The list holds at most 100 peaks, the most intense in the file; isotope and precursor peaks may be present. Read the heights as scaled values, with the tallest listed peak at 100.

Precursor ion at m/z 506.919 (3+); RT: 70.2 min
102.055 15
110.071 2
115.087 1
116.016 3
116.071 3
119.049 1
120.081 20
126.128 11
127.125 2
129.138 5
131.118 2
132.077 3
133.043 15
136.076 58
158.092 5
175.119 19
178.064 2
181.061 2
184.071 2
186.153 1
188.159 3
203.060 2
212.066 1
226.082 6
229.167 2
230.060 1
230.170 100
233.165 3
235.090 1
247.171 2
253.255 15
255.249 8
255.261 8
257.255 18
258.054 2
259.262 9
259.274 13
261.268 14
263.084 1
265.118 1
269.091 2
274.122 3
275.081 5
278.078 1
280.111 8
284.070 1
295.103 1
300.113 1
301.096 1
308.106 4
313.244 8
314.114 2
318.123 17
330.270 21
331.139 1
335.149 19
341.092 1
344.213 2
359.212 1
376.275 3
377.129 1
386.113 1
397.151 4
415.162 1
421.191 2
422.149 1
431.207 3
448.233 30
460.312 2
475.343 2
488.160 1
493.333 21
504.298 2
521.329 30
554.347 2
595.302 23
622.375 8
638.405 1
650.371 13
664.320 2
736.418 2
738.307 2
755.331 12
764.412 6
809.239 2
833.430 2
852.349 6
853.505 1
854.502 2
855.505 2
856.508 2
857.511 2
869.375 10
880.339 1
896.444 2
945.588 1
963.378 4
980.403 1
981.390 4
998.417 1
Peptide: K(tmt)YENC(cam)FLC(cam)R (prob. 90%) / (tmt)-KYENC(cam)FLC(cam)R (prob. 5%)
These differ only in where the modification sits.
Modifications: a TMT 6/10/11-plex tag on K1, carbamidomethylation on C5 and carbamidomethylation on C8 | Monoisotopic mass: 1517.7322 Da | Backbone bonds with an ion: 7 of 8 | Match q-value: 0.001 | Protein match: phosphoenolpyruvate carboxykinase (GTP) (MGAL_10B018446, A0A8B6CG53) | Protein positions: 92-100 | Taxon: Mytilus galloprovincialis | Neutral mass: 1517.735 Da
Fragment assignments, taking the likeliest candidate: y1 175.119 | y2 335.149 | y3 448.233 | y4 595.302 | y5 755.331 | y6 869.375 | y7 998.417 | b2 521.329 | b3 650.371 | b4 764.412 | y1-NH3 158.092 | y2-NH3 318.123 | y3-NH3 431.207 | y5-NH3 738.307 | y6-NH3 852.349 | y7-H2O 980.403 | y7-NH3 981.390 | b2-NH3 504.298 | a1 330.270 | a2 493.333 | a3 622.375 | a4 736.418 | internal LC(cam) 274.122 | internal NC(cam) 275.081 | internal C(cam)F-CO 280.111 | internal C(cam)F 308.106 | internal C(cam)FL 421.191 | internal NC(cam)F 422.149 | imm. E 102.055 | imm. F 120.081 | imm. C(cam) 133.043 | imm. Y 136.076 | cleaved tag 230.170 | reporter ion 126.128 | reporter ion 127.125 | reporter ion 129.138

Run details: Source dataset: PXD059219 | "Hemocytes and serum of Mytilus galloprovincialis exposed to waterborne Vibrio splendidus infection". Species of origin: Mytilus galloprovincialis. Recorded for this sample: run type: fraction series; material: hemocytes; tmt mix: 5 control and 5 Vibrio splendidus infected pools; fraction: high pH fraction 4. Digestion protease: trypsin. Instrument = LTQ Orbitrap Elite.